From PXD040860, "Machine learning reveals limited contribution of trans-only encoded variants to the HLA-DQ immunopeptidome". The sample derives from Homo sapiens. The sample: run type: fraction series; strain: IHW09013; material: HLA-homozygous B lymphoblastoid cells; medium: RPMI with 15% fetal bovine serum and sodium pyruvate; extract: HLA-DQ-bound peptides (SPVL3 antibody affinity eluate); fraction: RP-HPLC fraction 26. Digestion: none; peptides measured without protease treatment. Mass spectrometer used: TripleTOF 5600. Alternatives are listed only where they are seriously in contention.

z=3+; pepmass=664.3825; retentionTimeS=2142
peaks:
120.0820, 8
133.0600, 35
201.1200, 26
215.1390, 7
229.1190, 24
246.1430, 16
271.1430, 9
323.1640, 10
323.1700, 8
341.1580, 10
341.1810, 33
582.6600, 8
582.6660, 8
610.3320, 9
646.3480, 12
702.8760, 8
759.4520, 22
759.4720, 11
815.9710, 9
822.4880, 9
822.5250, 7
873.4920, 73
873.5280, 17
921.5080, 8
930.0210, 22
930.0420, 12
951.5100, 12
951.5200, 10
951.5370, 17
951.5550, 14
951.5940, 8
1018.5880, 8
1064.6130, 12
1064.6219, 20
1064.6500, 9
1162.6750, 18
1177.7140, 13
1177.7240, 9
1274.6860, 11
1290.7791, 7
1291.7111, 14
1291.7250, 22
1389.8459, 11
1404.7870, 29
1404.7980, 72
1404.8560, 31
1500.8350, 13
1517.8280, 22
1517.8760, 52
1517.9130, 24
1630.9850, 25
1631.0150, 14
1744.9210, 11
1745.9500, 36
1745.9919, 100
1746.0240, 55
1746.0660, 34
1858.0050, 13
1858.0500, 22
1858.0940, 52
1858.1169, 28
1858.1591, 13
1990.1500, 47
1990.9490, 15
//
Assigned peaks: y(1) +N (133.0600), y(2) +I (246.1430), b(3) +KPD (341.1810), b(10) (1162.6750), b(11) +E (1291.7111), b(11)^2 (646.3480), b(12) +I (1404.7980), b(13) +I (1517.8760), b(13)^2 (759.4520), b(14) +L (1630.9850), b(14)^2 (815.9710), b(15) +D (1745.9919), b(15)^2 (873.4920), b(16)^2 +I (930.0420), y(2)-NH3 (229.1190), b(3)-H2O (323.1700), b(11)-NH3 (1274.6860), b(13)-NH3 (1500.8350), b(16)-NH3^2 (921.5080), internal PRKNN (610.3320)
Likeliest peptide: KPDPRKNNLVEIILDIN
Est. probability: 99%
Formula: C88H151N25O27 | Error: +2.3 ppm | Intensity explained: 42% | Source protein: Dyslexia-associated protein KIAA0319-like protein (KIAA0319L, Q8IZA0) | Precursor neutral mass: 1990.126 Da | Stretches of unproven order: K1-D3, P4-V10